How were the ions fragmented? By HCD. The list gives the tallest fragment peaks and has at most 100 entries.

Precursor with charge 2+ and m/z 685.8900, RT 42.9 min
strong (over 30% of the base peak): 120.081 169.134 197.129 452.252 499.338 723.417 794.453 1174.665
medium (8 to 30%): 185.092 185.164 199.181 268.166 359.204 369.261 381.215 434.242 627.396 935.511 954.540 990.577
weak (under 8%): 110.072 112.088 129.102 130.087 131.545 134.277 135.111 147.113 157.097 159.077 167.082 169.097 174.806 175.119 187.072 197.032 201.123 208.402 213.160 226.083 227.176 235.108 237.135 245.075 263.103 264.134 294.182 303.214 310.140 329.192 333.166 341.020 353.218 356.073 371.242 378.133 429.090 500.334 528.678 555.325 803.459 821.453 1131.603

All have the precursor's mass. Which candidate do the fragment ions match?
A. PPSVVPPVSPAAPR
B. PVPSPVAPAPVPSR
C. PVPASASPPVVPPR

Which one? B, PVPSPVAPAPVPSR. b and y ion matches: 4 for A, 10 for B and 5 for C.

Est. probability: 0.99
Fragment ions: 112.088 [immonium R-NH3], 157.097 [PS-CO internal], 167.082 [PS-H2O internal], 169.097 [AP internal], 169.134 [a2], 175.119 [y1], 185.092 [PS internal], 197.129 [b2], 268.166 [PVA internal], 294.182 [b3], 353.218 [a4], 359.204 [y3], 381.215 [b4], 452.252 [PSPVA internal], 555.325 [y5], 723.417 [y7], 794.453 [y8], 990.577 [y10], 1174.665 [y12]